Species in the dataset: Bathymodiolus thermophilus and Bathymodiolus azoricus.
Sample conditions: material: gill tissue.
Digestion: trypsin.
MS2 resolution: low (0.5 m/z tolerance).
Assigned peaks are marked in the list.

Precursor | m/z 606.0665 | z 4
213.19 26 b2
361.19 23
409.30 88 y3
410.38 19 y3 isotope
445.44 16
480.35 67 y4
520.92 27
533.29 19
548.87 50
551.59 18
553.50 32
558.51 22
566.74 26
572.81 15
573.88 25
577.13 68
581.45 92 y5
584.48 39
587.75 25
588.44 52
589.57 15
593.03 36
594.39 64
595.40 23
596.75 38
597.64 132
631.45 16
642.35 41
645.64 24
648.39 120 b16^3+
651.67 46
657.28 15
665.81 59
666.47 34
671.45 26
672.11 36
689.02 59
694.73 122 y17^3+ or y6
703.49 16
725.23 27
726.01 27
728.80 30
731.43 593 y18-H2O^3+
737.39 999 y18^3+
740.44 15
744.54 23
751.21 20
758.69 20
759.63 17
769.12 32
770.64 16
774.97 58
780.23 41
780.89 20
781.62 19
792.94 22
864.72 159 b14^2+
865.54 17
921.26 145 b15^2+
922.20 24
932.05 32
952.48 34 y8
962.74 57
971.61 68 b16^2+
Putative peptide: VIQEDRYTTIHIEELTAYAR
Confidence: confident, 99%
PTMs: none | Formula: C107H169N29O35 | Theoretical neutral mass: 2420.2336 Da | Mass error: +1.4 ppm | Bond coverage: 6 of 19 | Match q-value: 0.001 | Neutral mass: 2420.237 Da | Residues the ladder does not order: V1-I2, Q3-I12, Y18-R20